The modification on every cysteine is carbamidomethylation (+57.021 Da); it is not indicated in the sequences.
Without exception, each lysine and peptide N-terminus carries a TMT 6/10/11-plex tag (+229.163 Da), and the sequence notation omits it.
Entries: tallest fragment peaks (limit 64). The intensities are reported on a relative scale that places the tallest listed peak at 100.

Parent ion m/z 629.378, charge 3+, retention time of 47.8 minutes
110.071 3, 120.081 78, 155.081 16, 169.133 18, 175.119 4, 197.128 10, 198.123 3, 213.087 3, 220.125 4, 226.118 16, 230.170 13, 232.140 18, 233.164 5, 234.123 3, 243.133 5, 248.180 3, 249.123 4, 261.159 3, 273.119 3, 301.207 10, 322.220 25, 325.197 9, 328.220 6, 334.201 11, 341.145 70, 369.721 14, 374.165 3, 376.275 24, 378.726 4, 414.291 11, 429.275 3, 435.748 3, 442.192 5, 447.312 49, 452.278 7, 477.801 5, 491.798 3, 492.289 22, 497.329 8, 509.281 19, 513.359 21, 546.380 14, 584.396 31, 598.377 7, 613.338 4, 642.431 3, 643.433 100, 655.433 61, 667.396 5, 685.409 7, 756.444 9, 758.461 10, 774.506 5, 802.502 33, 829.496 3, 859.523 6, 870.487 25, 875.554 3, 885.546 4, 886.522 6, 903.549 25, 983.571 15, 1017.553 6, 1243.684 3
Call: ALVAAFTPGADPVAK
Probability: 0.99
Chemical formula: C82[13C]8H146N18[15N]2O23
Theoretical neutral mass: 1885.1079 Da
Matched intensity: 75%
Cleavages seen: 14 of 14
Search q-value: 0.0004
Observed mass: 1885.112 Da
Termini: one end was not made by the enzyme
Residues whose order the peaks leave open: none
Fragment matches:
110.071 3 ?, 120.081 78 imm(F), 155.081 16 internal-PG, 169.133 18 internal-PV-28, 175.119 4 ?, 197.128 10 internal-PV, 198.123 3 ?, 213.087 3 internal-DP, 220.125 4 ?, 226.118 16 internal-PGA, 230.170 13 tag ion, 232.140 18 ?, 233.164 5 ?, 234.123 3 ?, 243.133 5 ?, 248.180 3 ?, 249.123 4 internal-FT, 261.159 3 ?, 273.119 3 ?, 301.207 10 b1, 322.220 25 y4(2+), 325.197 9 ?, 328.220 6 ?, 334.201 11 ?, 341.145 70 internal-PGAD, 369.721 14 ?, 374.165 3 ?, 376.275 24 y1, 378.726 4 ?, 414.291 11 b2, 429.275 3 ?, 435.748 3 ?, 442.192 5 ?, 447.312 49 y2, 452.278 7 ?, 477.801 5 ?, 491.798 3 ?, 492.289 22 y8(2+), 497.329 8 ?, 509.281 19 ?, 513.359 21 b3, 546.380 14 y3, 584.396 31 b4, 598.377 7 ?, 613.338 4 ?, 642.431 3 ?, 643.433 100 y4, 655.433 61 b5, 667.396 5 ?, 685.409 7 ?, 756.444 9 ?, 758.461 10 y5, 774.506 5 a6, 802.502 33 b6, 829.496 3 y6, 859.523 6 ?, 870.487 25 ?, 875.554 3 a7, 885.546 4 b7-18, 886.522 6 y7, 903.549 25 b7, 983.571 15 y8, 1017.553 6 ?, 1243.684 3 b11

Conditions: Sampled organism(s): Oceanidesulfovibrio marinus. A sulfate-reducing bacterium isolated from deep-sea cold seep sediment was grown in sulfate-reducing medium with different added sulfur sources (sulfate, thiosulfate, sulfite, sulfide) or incubated in situ at a cold seep versus the laboratory, and its proteome was compared by TMT-labelled quantitative proteomics. The runs are high-pH reverse-phase fractions of a pooled TMT-labelled peptide mixture. Recorded for this sample: run type: fraction series; strain: CS1; material: cells. Digested with trypsin. How were the spectra acquired? On Q Exactive Plus, using HCD.